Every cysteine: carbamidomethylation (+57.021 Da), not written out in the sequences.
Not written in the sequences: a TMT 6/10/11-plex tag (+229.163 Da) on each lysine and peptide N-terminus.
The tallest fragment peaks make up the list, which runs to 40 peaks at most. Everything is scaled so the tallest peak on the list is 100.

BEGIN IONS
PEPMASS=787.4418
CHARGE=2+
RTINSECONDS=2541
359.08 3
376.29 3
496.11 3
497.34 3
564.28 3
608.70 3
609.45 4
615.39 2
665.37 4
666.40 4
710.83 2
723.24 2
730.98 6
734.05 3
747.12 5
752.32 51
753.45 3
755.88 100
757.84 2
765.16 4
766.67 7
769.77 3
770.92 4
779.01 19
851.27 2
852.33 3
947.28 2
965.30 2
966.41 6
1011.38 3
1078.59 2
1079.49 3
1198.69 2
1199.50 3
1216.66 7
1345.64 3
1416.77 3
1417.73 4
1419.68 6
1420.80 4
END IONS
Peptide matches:
#1 EHINSVSAMK [probable]
Modified residues: only the fixed ones; Share of listed intensity explained: 6%; From protein: Cytoplasmic dynein 1 heavy chain 1 (Dync1h1, Q9JHU4); Protein positions: 1497-1506; Order not fixed by the main ion series: E1-H2, S5-V6, S7-M9
Peak labels:
376.29 y1
496.11 b2
609.45 b3
665.37 y4
723.24 b4
1078.59 y8

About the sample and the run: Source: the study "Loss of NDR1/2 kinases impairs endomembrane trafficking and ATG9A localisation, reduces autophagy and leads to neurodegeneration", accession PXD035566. Source species: Mus musculus. Sample details: strain: C57BL/6J background; material: hippocampus; time: postnatal day 20; extract: total proteome (phospho-enrichment flow-through), high-pH reversed-phase fraction; tmt mix: 5 control and 5 Ndr1/2 double knockout hippocampi; fraction: high-pH fraction 4. The sample was digested using trypsin. Spectra from Orbitrap Eclipse, fragmentation method CID. Fragment m/z values are accurate only to about 0.5.